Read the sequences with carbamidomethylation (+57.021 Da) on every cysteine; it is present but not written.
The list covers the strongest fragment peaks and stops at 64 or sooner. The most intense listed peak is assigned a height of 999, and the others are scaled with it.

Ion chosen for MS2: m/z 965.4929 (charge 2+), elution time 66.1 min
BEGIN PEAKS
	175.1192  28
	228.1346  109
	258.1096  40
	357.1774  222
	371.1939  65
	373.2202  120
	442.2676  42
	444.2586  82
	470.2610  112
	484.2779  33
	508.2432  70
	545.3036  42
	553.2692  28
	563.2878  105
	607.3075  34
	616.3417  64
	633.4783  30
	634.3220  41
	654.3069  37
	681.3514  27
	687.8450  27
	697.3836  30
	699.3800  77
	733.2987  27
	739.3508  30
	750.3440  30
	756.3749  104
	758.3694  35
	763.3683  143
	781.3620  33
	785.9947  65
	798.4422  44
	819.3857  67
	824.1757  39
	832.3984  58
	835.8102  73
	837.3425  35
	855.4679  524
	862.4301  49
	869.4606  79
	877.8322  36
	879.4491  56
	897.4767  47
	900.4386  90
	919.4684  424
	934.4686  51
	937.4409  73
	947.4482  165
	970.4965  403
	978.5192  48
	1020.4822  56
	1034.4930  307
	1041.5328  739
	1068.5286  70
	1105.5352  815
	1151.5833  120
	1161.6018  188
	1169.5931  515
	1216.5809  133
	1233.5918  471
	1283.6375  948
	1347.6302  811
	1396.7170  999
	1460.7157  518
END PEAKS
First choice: VQEILNQADGVM(ox)ATAPTR (almost certain)
Modified residues: oxidation on M12
Chemical formula: C80H136N24O29S
Calculated mass: 1928.9626 Da
Error: +4.5 ppm
Matched intensity: 80%
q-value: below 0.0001
From protein: Putative transmembrane protein (BN1205_016920, B9Q5Q9)
Position in protein: 353-370
Protein's organism: Toxoplasma gondii
Order not shown by the fragments: V1-Q2, V11-M12, P16-T17
Fragment annotation:
175.1192	y1 +R
373.2202	y3 +PT
444.2586	y4 +A
545.3036	y5 +T
616.3417	y6 +A
919.4684	y9 +GVM(ox)
1034.4930	y10 +D
1105.5352	y11 +A
553.2692	y11^2
1233.5918	y12 +Q
1347.6302	y13 +N
1460.7157	y14 +L
228.1346	b2 +VQ
357.1774	b3 +E
470.2610	b4 +I
697.3836	b6 +LN
1068.5286	b10
699.3800	y7-64
798.4422	y8-64
855.4679	y9-64
970.4965	y10-64
1041.5328	y11-64
1169.5931	y12-64
1283.6375	y13-64
1396.7170	y14-64
879.4491	b8-17
442.2676	a4
258.1096	internal QE
371.1939	internal QEI
484.2779	internal QEIL

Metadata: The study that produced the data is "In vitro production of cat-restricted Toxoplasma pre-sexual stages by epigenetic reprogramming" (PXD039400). Species listed for the study: Homo sapiens and Toxoplasma gondii RH. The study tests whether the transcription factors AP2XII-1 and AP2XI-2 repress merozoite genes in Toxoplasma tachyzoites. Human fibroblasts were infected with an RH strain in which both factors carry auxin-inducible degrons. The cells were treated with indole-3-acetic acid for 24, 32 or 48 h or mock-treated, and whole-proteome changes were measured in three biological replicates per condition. Proteins were digested with trypsin. MS/MS acquired on Q Exactive HF.